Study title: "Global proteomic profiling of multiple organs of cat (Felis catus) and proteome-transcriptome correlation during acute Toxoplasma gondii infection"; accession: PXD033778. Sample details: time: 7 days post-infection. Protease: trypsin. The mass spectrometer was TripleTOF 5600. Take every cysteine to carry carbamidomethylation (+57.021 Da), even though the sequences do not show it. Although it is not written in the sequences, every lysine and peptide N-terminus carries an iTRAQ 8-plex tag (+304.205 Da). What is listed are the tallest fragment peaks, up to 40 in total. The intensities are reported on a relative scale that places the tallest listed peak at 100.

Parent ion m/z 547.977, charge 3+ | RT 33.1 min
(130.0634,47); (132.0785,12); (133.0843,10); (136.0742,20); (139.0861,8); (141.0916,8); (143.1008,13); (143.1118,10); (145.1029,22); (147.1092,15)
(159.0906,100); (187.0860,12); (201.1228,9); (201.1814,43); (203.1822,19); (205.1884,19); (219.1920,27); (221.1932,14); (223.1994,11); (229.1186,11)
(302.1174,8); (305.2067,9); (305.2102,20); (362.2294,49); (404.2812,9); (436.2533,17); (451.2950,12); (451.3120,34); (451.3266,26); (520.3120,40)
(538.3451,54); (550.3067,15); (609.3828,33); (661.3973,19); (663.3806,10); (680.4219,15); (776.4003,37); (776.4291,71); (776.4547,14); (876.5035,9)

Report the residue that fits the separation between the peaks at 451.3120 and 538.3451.
A gap of 87.0331 fits serine (S), residue mass 87.0320.

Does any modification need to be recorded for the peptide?
Modifications to report: none.

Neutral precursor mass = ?
From (m/z − 1.00728) × 3 we get 1640.909 Da.

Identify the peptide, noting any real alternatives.
GWIDWAASK - 99%

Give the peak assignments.
451.3120 (y1); 538.3451 (y2); 609.3828 (y3); 680.4219 (y4); 362.2294 (b1); 661.3973 (b3); 776.4291 (b4); 663.3806 (y4-NH3); 520.3120 (a2); 201.1228 (internal ID-CO); 229.1186 (internal ID); 159.0906 (immonium W); 305.2102 (whole tag)

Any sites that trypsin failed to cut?
None.

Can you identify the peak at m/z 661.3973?
Peak at m/z 661.3973, assigned b3: the first 3 residues (GWI), charge 1+.

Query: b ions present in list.
b1, b3 and b4.